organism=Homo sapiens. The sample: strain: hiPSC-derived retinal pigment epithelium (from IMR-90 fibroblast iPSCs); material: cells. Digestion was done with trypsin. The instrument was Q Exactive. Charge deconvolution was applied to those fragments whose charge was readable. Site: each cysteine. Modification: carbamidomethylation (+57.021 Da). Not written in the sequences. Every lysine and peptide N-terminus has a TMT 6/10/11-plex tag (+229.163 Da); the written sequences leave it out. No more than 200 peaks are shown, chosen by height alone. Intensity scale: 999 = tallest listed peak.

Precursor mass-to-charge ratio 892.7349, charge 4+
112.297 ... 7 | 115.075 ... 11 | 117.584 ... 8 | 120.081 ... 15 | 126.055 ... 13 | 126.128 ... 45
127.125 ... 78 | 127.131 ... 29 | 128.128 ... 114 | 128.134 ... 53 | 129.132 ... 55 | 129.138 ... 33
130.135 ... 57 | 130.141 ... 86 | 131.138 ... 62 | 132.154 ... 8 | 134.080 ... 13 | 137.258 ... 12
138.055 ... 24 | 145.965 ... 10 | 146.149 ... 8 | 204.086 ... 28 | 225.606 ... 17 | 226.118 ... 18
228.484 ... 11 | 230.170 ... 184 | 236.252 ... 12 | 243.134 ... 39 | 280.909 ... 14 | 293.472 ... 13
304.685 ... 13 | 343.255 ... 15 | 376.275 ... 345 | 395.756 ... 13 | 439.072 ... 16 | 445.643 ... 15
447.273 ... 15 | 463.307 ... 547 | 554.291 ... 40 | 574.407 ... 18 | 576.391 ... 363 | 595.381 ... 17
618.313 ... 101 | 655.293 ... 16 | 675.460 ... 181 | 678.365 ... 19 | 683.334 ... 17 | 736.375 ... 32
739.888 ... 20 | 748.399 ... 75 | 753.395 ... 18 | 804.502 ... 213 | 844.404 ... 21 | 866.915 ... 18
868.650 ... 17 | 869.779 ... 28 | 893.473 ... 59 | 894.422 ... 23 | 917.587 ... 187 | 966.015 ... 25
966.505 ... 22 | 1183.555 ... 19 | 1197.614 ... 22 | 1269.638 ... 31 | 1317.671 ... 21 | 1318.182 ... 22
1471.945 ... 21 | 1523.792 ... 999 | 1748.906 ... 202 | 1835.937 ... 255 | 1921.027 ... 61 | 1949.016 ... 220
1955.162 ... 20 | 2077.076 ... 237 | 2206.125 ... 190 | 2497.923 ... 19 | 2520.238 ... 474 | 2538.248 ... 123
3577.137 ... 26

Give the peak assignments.
376.275 → y1
463.307 → y2
576.391 → y3
675.460 → y4
804.502 → y5
917.587 → y6
343.255 → b1
618.313 → b3
894.422 → b5
1523.792 → b9
1748.906 → b11
1835.937 → b12
1949.016 → b13
2077.076 → b14
2206.125 → b15
1197.614 → b17²⁺
2538.248 → b19
1269.638 → b19²⁺
753.395 → b9-H2O²⁺
966.015 → b13-H2O²⁺
2520.238 → b19-H2O
1921.027 → a13
226.118 → internal-PQ
243.134 → internal-IE
554.291 → internal-PQSIQ
683.334 → internal-PQSIQE
120.081 → imm F
230.170 → whole tag
126.128 → reporter
127.125 → reporter
127.131 → reporter
128.128 → reporter
128.134 → reporter
129.132 → reporter
129.138 → reporter
130.135 → reporter
130.141 → reporter
131.138 → reporter

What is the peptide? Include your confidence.
#1 ICDFENASKPQSIQESTGSIIEVLSK, 0.99

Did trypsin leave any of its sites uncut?
None.

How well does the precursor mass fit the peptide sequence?
Calc. m/z 892.7350, error -0.2 ppm.

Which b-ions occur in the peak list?
b1, b3, b5, b9, b11, b12, b13, b14, b15, b17 and b19.

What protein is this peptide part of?
Peroxisomal multifunctional enzyme type 2 (HSD17B4, P51659), residues 276 to 301.